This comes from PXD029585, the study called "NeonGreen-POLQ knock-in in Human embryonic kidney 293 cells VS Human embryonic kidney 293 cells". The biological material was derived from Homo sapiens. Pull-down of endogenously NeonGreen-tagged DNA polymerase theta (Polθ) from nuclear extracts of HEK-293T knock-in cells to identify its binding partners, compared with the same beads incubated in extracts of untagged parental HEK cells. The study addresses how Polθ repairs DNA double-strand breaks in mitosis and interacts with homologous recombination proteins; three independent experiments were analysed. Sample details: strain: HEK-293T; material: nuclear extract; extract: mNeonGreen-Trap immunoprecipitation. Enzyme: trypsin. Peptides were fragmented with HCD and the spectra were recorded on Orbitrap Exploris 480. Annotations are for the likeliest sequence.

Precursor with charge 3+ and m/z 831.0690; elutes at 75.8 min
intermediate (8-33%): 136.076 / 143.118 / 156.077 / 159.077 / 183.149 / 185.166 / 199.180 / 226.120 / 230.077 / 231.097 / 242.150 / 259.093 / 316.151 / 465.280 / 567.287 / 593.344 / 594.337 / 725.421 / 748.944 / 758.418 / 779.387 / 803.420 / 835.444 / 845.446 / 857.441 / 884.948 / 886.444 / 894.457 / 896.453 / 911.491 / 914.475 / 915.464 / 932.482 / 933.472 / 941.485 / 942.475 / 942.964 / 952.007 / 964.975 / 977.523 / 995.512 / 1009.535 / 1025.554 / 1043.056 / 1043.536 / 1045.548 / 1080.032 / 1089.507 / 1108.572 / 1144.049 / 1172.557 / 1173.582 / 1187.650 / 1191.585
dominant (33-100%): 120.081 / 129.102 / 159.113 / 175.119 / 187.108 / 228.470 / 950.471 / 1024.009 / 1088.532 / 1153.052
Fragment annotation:
* 175.119 = y1 +R
* 593.344 = y5
* 914.475 = y8 +GTY
* 1172.557 = y10 +EE
* 886.444 = y15^2
* 950.471 = y16^2 +Q
* 1024.009 = y17^2 +F
* 1088.532 = y18^2 +E
* 1153.052 = y19^2 +E
* 187.108 = b2 +SV
* 316.151 = b3 +E
* 1144.049 = y19-H2O^2
* 159.113 = a2
* 159.077 = internal GT
* 231.097 = internal EE-CO
* 259.093 = internal EE
* 120.081 = Imm-F
* 136.076 = Imm-Y
Best match: SVEEFQCLNRIEEGTYGVVYR (confidence 99%)
Modifications: none
Chemical formula: C109H167N29O36S
Theoretical neutral mass: 2490.1849 Da
Precursor mass error: +0.1 ppm
Bond coverage: 9 of 20
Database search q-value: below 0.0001
Neutral mass: 2490.185 Da